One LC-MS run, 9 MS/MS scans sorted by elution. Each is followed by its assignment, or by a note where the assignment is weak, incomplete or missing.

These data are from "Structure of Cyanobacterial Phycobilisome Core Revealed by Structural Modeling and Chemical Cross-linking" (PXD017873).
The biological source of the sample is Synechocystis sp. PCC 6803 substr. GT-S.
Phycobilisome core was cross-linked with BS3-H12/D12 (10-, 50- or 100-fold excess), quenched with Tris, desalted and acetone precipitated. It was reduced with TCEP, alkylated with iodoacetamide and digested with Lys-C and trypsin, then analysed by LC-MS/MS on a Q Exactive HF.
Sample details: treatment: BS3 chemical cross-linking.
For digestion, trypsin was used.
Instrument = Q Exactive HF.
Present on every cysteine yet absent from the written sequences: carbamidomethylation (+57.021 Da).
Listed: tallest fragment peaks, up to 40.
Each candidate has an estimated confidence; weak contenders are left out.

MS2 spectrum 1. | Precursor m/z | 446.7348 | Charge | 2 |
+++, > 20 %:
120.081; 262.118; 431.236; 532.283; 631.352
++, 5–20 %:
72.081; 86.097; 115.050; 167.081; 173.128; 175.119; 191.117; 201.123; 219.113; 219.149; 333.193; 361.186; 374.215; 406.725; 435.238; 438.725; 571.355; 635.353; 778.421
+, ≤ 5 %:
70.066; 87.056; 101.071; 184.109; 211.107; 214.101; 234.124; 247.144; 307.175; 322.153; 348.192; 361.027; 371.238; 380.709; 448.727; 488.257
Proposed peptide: (+43.01)-AFVTGGAAR (very likely)
Annotation: [(72.081, "immonium V"), (87.056, "a1"), (115.050, "b1"), (120.081, "immonium F"), (173.128, "int VT-CO"), (175.119, "y1"), (201.123, "int VT"), (219.149, "int FV-CO"), (234.124, "a2"), (247.144, "int FV"), (262.118, "b2"), (307.175, "y7-H2O^2"), (333.193, "a3"), (348.192, "int FVT"), (361.186, "b3"), (374.215, "y4"), (380.709, "y8-H2O^2"), (431.236, "y5"), (532.283, "y6"), (631.352, "y7"), (778.421, "y8")]

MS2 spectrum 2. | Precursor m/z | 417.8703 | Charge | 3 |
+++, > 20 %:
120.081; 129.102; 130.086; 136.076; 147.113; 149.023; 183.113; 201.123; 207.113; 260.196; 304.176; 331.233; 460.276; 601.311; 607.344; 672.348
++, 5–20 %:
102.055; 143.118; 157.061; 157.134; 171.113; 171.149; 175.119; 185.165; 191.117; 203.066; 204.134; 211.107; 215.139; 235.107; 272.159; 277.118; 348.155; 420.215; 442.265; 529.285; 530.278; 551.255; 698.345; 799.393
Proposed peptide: SDAYAEHFLAK (long shot)
Annotation: [(102.055, "immonium E"), (120.081, "immonium F"), (129.102, "y1-H2O"), (130.086, "y1-NH3"), (136.076, "immonium Y"), (147.113, "y1"), (201.123, "y2-NH3"), (203.066, "b2"), (331.233, "y3")]

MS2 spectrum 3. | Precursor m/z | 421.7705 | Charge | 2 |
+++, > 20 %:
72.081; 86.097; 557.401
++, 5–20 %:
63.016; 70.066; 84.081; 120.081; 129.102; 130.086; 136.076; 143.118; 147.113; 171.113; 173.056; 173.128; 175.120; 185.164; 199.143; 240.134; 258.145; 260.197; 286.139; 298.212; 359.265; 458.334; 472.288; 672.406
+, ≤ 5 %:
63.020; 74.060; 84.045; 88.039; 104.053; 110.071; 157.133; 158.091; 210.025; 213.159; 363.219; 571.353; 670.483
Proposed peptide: N(+0.98)GIVVVIK (near certain)
Annotation: [(72.081, "immonium V"), (84.081, "immonium K-NH3"), (86.097, "immonium L/I"), (88.039, "a1"), (129.102, "y1-H2O"), (130.086, "y1-NH3"), (143.118, "int GI-CO"), (147.113, "y1"), (171.113, "int GI"), (173.056, "b2"), (185.164, "int IV-CO"), (199.143, "int VV"), (213.159, "int IV"), (258.145, "a3"), (260.197, "y2"), (286.139, "b3"), (298.212, "int VVV"), (359.265, "y3"), (458.334, "y4"), (557.401, "y5"), (670.483, "y6")]

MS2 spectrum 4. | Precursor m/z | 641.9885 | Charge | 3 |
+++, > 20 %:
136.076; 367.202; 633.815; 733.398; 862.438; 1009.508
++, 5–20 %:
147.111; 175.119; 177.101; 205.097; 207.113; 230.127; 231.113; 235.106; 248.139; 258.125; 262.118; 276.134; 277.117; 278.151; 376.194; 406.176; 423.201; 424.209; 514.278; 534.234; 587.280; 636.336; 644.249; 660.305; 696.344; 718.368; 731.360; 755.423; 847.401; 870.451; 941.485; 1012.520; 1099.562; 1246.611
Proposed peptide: FGGSLTNFSAADLGAHVMK via the M+1 peak (near certain)
Annotation: [(147.111, "y1"), (177.101, "a2"), (205.097, "b2"), (262.118, "b3"), (278.151, "y2"), (514.278, "y4"), (660.305, "b7-NH3"), (731.360, "y14^2"), (755.423, "y7"), (870.451, "y8"), (941.485, "y9"), (1012.520, "y10"), (1099.562, "y11"), (1246.611, "y12")]

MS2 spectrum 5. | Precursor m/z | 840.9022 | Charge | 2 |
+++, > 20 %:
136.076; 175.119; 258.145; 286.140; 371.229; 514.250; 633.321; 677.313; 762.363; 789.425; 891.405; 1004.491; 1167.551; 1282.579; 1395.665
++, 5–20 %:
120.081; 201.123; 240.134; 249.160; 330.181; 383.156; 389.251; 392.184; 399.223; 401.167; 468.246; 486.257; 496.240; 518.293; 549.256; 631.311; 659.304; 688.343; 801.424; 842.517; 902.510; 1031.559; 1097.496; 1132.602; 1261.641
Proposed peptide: N(+0.98)GILDYIEEDETIR (near certain)
Annotation: [(136.076, "immonium Y"), (175.119, "y1"), (258.145, "a3"), (286.140, "b3"), (371.229, "a4"), (389.251, "y3"), (392.184, "int LDY"), (399.223, "b4"), (486.257, "a5"), (496.240, "b5-H2O"), (514.250, "b5"), (518.293, "y4"), (633.321, "y5"), (659.304, "b6-H2O"), (677.313, "b6"), (762.363, "y6"), (891.405, "y7"), (1004.491, "y8"), (1167.551, "y9"), (1282.579, "y10"), (1395.665, "y11")]

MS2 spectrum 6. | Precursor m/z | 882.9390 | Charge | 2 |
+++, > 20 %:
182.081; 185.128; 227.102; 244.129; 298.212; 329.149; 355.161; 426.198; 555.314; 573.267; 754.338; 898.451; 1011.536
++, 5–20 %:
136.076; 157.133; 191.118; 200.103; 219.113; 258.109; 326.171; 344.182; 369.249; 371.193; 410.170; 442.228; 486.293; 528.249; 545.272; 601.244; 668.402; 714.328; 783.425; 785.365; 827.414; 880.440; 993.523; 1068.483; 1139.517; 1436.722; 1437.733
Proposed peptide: AILAGELDDLPEQAFY (near certain)
Annotation: [(136.076, "immonium Y"), (157.133, "a2"), (182.081, "y1"), (185.128, "b2"), (191.118, "int AF-CO"), (200.103, "int QA"), (219.113, "int AF"), (227.102, "int PE"), (258.109, "int EQ"), (298.212, "b3"), (326.171, "int DLP"), (329.149, "y2"), (355.161, "int PEQ"), (369.249, "b4"), (371.193, "int LAGE"), (426.198, "int PEQA"), (528.249, "y4"), (555.314, "b6"), (573.267, "int PEQAF"), (668.402, "b7"), (754.338, "y6"), (783.425, "b8"), (880.440, "b9-H2O"), (898.451, "b9"), (993.523, "b10-H2O"), (1011.536, "b10"), (1436.722, "b14"), (1437.733, "b14+i")]

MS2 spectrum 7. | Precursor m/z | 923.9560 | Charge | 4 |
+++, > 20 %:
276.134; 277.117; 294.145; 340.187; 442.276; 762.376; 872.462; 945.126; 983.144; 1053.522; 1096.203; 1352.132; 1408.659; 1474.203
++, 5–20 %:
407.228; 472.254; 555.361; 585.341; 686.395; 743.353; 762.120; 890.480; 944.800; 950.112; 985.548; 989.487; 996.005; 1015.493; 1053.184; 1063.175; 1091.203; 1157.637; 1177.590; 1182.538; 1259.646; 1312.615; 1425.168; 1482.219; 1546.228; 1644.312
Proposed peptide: VPQFITTFAQYDRPLPDQHVYGSGNDPLEIQF (very likely)
Annotation: [(276.134, "y2-H2O"), (277.117, "y2-NH3"), (294.145, "y2"), (340.187, "int PLE"), (407.228, "y3"), (472.254, "b4"), (585.341, "b5"), (686.395, "b6"), (944.800, "b25^3"), (983.144, "b26^3"), (1015.493, "b27^3"), (1053.184, "b28^3"), (1053.522, "b28^3+i"), (1096.203, "b29^3"), (1177.590, "b20^2"), (1474.203, "b26^2"), (1546.228, "y27-NH3^2")]

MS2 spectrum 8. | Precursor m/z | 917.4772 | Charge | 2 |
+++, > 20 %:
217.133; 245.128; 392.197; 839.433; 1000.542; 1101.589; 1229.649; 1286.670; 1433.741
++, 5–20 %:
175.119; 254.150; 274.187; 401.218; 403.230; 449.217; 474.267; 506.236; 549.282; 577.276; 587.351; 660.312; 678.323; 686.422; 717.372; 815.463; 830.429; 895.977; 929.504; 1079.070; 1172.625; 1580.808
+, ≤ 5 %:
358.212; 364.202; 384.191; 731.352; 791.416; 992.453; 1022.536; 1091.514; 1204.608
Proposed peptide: (+43.01)-LPFFGGATANEVLAEVR (likely)
Annotation: [(175.119, "y1"), (217.133, "int PF-CO"), (245.128, "int PF"), (254.150, "b2"), (274.187, "y2"), (392.197, "int PFF"), (401.218, "b3"), (403.230, "y3"), (449.217, "int PFFG"), (474.267, "y4"), (506.236, "int PFFGG"), (577.276, "int PFFGGA"), (587.351, "y5"), (686.422, "y6"), (717.372, "y14^2"), (815.463, "y7"), (830.429, "y16-H2O^2"), (839.433, "y16^2"), (929.504, "y8"), (1000.542, "y9"), (1101.589, "y10"), (1172.625, "y11"), (1229.649, "y12"), (1286.670, "y13"), (1433.741, "y14"), (1580.808, "y15")]

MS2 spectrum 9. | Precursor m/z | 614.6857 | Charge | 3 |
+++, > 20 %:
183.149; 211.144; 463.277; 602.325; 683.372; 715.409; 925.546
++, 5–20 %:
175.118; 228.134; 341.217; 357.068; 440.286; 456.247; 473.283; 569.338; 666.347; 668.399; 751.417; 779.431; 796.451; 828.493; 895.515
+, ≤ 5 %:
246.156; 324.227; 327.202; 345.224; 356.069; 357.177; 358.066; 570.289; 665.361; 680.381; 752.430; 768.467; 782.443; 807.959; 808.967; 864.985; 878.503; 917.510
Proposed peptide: not identified